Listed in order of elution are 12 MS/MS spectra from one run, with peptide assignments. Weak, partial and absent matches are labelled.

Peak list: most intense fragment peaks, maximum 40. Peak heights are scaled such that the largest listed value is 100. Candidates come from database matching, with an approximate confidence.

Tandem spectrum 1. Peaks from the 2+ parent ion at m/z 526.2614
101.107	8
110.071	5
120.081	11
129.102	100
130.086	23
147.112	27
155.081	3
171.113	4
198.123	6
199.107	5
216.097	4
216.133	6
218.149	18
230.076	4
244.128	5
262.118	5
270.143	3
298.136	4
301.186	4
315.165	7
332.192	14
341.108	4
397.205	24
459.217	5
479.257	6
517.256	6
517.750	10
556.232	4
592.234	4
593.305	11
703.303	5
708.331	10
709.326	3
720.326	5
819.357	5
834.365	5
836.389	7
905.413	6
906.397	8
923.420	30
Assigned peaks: 147.11 (y1 +K), 218.15 (y2 +A), 332.19 (y3 +N), 479.26 (y4 +F), 593.31 (y5 +N), 836.39 (y7 +AD(+57.02)), 923.42 (y8 +S), 216.13 (b2 +KS), 459.22 (b4 +AD(+57.02)), 720.33 (b6 +NF), 834.37 (b7 +N), 905.41 (b8 +A), 129.10 (y1-H2O), 130.09 (y1-NH3), 315.17 (y3-NH3), 819.36 (y7-NH3), 906.40 (y8-NH3), 198.12 (b2-H2O), 199.11 (b2-NH3), 270.14 (b3-NH3), 556.23 (b5-NH3), 703.30 (b6-NH3), 101.11 (a1), 517.26 (precursor-H2O²⁺), 517.75 (precursor-NH3²⁺), 262.12 (int. NF), 120.08 (F immonium)
Best hit: KSAD(+57.02)NFNAK 70% or none of these 30%

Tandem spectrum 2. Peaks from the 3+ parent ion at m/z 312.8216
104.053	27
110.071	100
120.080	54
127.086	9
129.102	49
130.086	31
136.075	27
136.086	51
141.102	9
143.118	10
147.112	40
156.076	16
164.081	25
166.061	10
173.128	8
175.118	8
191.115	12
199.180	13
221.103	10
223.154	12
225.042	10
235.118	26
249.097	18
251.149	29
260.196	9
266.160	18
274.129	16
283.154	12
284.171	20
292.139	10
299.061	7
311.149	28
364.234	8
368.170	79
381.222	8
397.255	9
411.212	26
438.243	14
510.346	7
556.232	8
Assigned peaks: 147.11 (y1 +K), 284.17 (y2 +H), 381.22 (y3 +P), 191.12 (y3²⁺), 438.24 (y4 +G), 164.08 (b1 +(+26.02)-H), 311.15 (b2 +F), 156.08 (b2²⁺), 368.17 (b3 +G), 556.23 (b5 +MG), 129.10 (y1-H2O), 130.09 (y1-NH3), 266.16 (y2-H2O), 136.09 (a1), 283.15 (a2), 235.12 (int. PH), 292.14 (int. GPH), 104.05 (M immonium), 110.07 (H immonium), 120.08 (F immonium)
Best hit: (+26.02)-HFGMGPHK 90%

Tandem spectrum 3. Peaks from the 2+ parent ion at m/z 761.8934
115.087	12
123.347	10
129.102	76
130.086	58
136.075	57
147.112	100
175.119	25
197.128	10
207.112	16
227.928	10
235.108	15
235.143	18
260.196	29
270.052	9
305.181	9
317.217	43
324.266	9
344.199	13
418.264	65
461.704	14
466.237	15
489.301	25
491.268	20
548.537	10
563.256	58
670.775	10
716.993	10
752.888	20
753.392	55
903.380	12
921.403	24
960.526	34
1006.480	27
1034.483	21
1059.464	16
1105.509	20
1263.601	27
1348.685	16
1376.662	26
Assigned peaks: 147.11 (y1 +K), 260.20 (y2 +I), 317.22 (y3 +G), 418.26 (y4 +T), 489.30 (y5 +A), 960.53 (y10), 235.11 (b2 +YA), 563.26 (b5 +GRD), 921.40 (b9), 1034.48 (b10 +I), 1105.51 (b11 +A), 1263.60 (b13 +TG), 1376.66 (b14 +I), 129.10 (y1-H2O), 130.09 (y1-NH3), 903.38 (b9-H2O), 207.11 (a2), 1348.69 (a14), 752.89 (precursor-H2O²⁺), 753.39 (precursor-NH3²⁺), 136.08 (Y immonium)
Best hit: YAGRDP(+15.99)SASIATGIK 70% or none of these 30%

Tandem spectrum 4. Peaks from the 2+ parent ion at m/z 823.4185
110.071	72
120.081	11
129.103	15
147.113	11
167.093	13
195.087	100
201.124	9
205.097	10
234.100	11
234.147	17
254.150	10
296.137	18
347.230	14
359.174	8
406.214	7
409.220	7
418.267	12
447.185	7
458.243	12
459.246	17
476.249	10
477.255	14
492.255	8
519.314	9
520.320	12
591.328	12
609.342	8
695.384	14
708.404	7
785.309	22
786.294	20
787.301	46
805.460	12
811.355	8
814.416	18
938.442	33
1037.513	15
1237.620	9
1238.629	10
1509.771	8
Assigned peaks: 147.11 (y1 +K), 938.44 (y7), 1037.51 (y8 +V), 1237.62 (y10 +TV), 195.09 (b2 +HG), 296.14 (b3 +T), 409.22 (b4 +L), 609.34 (b6 +TV), 708.40 (b7 +V), 805.46 (b8 +P), 129.10 (y1-H2O), 492.26 (b5-H2O), 591.33 (b6-H2O), 167.09 (a2), 814.42 (precursor-H2O²⁺), 201.12 (int. TV), 110.07 (H immonium), 1238.63 (y10 iso1)
Best hit: HGTLTVVPYRD(+14.02)DMK 35% or HGTLTVVPYRDD(+14.02)MK 35% or HGTLTVVPYR(+14.02)DDMK 15%
The doubt is over which residue is modified.

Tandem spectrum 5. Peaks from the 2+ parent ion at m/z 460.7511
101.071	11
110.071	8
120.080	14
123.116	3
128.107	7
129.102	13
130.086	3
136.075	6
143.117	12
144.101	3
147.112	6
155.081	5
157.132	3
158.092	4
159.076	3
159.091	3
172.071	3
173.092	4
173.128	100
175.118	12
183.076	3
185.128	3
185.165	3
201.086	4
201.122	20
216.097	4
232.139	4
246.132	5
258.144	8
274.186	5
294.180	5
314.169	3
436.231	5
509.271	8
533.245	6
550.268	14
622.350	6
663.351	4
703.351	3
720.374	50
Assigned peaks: 175.12 (y1 +R), 232.14 (y2 +G), 436.23 (y4 +GF), 550.27 (y5 +N), 663.35 (y6 +I), 720.37 (y7 +G), 201.12 (b2 +TV), 258.14 (b3 +G), 158.09 (y1-NH3), 533.25 (y5-NH3), 703.35 (y7-NH3), 173.13 (a2), 172.07 (int. NG), 120.08 (F immonium)
Best hit: TVGINGFGR 99%

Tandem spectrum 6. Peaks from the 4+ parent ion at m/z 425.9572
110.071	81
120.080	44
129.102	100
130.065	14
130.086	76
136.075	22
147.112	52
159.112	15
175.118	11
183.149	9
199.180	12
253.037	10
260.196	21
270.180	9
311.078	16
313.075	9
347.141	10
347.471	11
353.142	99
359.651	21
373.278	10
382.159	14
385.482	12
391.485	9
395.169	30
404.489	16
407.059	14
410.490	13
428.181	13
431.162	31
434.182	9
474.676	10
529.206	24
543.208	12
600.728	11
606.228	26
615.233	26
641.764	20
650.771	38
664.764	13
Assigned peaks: 147.11 (y1 +K), 260.20 (y2 +L), 373.28 (y3 +L), 543.21 (b9²⁺), 615.23 (b11²⁺ +SG), 664.76 (b12²⁺ +V), 129.10 (y1-H2O), 130.09 (y1-NH3), 606.23 (b11-H2O²⁺), 270.18 (int. GVL), 110.07 (H immonium)
Best hit: NPWPNVDSHSGVLLK with a calcium ion in place of two protons (+37.947 Da) (unlocalised) 40% or none of these 60%

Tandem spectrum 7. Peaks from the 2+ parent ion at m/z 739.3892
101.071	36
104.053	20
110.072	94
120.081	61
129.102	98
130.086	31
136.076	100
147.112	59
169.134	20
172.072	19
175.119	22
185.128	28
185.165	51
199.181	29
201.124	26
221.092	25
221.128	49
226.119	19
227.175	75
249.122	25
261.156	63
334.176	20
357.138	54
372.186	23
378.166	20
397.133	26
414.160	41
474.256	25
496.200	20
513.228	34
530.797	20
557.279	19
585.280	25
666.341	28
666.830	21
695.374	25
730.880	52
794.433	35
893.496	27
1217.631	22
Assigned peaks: 147.11 (y1 +K), 261.16 (y2 +N), 695.37 (y6), 794.43 (y7 +V), 893.50 (y8 +V), 221.09 (b2 +YG), 334.18 (b3 +L), 585.28 (b5 +NH), 1217.63 (b11), 666.34 (b12²⁺ +N), 129.10 (y1-H2O), 130.09 (y1-NH3), 730.88 (precursor-NH3²⁺), 199.18 (int. LI-CO), 227.18 (int. LI), 110.07 (H immonium), 136.08 (Y immonium)
Best hit: YGLNHVVGLIENK with a sodium ion in place of a proton (+21.982 Da) (unlocalised) 90%

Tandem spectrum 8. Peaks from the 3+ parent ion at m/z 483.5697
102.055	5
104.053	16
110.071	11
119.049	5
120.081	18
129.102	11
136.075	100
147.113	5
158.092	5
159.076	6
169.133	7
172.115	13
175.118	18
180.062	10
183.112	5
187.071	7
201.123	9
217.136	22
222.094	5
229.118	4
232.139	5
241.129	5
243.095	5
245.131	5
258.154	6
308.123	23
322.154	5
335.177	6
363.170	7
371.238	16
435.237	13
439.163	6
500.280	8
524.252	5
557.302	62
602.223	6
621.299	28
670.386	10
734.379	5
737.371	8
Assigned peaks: -
Best hit: unidentified

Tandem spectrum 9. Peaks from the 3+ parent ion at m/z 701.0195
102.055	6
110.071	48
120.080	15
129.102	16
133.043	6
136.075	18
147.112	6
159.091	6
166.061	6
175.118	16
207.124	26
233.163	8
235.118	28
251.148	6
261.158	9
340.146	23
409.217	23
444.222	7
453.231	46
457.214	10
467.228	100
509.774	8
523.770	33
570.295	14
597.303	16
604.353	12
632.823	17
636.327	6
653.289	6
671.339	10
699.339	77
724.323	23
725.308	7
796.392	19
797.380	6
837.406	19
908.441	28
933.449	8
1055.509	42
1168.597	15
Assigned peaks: -
Best hit: not identified

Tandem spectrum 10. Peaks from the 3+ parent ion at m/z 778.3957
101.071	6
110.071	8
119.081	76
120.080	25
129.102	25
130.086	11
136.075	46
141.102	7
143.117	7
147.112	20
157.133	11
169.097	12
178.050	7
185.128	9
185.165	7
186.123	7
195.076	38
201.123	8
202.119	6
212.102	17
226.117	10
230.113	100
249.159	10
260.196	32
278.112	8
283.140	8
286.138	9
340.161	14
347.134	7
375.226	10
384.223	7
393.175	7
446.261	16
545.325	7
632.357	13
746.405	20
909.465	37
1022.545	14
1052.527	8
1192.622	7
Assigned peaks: 147.11 (y1 +K), 260.20 (y2 +L), 375.23 (y3 +D), 446.26 (y4 +A), 545.33 (y5 +V), 632.36 (y6 +S), 746.41 (y7 +N), 909.47 (y8 +Y), 1022.55 (y9 +I), 1052.53 (y20²⁺), 230.11 (b2 +TQ), 393.18 (b3 +Y), 129.10 (y1-H2O), 130.09 (y1-NH3), 212.10 (b2-H2O), 202.12 (a2), 278.11 (int. YN), 286.14 (int. VAD), 101.07 (Q immonium), 120.08 (F immonium), 136.08 (Y immonium)
Best hit: TQYGGGK(+57.02)STGFGLIYNSVADLK 60% or none of these 40%

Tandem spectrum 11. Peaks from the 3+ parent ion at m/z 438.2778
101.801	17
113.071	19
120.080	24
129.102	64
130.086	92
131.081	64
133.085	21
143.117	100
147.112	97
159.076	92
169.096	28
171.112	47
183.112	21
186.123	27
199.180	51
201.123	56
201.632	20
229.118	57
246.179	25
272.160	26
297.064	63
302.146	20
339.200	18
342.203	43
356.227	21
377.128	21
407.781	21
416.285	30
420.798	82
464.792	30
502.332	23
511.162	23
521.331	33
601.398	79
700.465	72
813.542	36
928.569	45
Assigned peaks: 147.11 (y1 +K), 246.18 (y2 +V), 416.29 (y4 +GL), 601.40 (y5 +K(+57.02)), 700.47 (y6 +V), 813.54 (y7 +L), 928.57 (y8 +D), 464.79 (y8²⁺), 521.33 (y9²⁺ +L), 159.08 (b2 +TG), 272.16 (b3 +L), 129.10 (y1-H2O), 130.09 (y1-NH3), 131.08 (a2), 143.12 (int. GL-CO), 171.11 (int. GL), 201.12 (int. LD-CO), 229.12 (int. LD), 356.23 (int. K(+57.02)GL)
Best hit: TGLLDLVK(+57.02)GLVK 75% or none of these 25%

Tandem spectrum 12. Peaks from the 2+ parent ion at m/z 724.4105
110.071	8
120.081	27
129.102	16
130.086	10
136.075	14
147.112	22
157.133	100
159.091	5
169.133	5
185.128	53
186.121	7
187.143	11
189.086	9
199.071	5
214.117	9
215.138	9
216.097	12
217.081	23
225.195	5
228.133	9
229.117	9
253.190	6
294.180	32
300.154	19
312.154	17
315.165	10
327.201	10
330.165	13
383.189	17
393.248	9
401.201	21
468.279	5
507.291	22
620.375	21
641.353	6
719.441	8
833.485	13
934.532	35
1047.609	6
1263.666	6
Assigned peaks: -
Best hit: unidentified

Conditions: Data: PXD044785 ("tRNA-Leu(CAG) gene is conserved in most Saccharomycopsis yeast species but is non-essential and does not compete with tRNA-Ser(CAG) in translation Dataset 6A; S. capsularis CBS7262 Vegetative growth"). The sample comes from Saccharomycopsis capsularis. Cells scraped from YPD agar; Preomics iST lysis, LysC/trypsin digestion, optional iST column fractionation; C18 nanoLC (60 min for fractions, 180 min for whole lysate) on Q Exactive, DDA top-12 HCD. Sample details: strain: CBS7262; material: cells; time: vegetative growth, 3 days; medium: YPD agar. The enzyme used for digestion was trypsin. Fragmentation was carried out by HCD, with Q Exactive as the instrument.